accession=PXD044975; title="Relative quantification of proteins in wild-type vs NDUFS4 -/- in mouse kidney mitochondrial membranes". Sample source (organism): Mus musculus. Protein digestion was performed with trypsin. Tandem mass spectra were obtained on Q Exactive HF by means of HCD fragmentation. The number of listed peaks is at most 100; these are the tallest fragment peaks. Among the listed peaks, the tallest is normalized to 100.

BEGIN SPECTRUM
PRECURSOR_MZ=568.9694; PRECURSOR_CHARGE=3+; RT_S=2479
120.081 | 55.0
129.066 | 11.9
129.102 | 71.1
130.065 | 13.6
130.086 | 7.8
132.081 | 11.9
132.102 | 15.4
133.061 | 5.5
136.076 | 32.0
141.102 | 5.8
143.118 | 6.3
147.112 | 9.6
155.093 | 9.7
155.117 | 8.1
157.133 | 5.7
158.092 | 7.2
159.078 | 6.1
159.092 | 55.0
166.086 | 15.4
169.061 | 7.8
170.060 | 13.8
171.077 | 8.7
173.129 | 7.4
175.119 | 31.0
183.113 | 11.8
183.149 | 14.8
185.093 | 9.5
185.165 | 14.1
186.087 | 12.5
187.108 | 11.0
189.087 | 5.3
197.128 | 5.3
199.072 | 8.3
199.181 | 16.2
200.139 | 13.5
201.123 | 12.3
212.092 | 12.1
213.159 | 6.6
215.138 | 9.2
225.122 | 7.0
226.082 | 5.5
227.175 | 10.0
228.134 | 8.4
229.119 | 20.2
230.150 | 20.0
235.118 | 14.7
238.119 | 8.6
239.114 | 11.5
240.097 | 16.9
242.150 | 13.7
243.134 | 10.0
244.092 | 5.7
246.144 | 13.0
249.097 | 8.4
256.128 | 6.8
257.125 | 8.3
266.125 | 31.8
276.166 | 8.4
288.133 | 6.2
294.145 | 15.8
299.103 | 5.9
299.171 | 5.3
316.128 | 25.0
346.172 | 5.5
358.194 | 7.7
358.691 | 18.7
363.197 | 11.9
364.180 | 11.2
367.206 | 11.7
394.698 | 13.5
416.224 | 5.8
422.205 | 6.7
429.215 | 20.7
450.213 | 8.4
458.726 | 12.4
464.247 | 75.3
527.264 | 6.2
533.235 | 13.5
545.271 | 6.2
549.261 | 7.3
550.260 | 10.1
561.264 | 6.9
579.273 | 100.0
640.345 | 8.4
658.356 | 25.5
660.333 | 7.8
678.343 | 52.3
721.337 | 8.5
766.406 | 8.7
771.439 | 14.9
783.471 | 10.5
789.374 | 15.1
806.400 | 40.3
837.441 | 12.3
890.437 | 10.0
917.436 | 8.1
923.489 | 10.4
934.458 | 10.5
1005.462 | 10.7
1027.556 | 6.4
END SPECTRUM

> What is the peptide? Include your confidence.
#1 TKWELLQQVDTSTR | very strong, 99%

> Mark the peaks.
175.12 [y1], 276.17 [y2], 363.20 [y3], 464.25 [y4], 579.27 [y5], 678.34 [y6], 806.40 [y7], 934.46 [y8], 230.15 [b2], 545.27 [b4], 658.36 [b5], 771.44 [b6], 1027.56 [b8], 158.09 [y1-NH3], 346.17 [y3-NH3], 561.26 [y5-H2O], 660.33 [y6-H2O], 789.37 [y7-NH3], 394.70 [y7-H2O^2+], 917.44 [y8-NH3], 458.73 [y8-H2O^2+], 527.26 [b4-H2O], 640.35 [b5-H2O], 429.22 [internal WEL], 159.09 [imm. W]

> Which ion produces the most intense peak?
The ion at m/z 579.273 is y5, corresponding to the last 5 residues (DTSTR), charge 1+.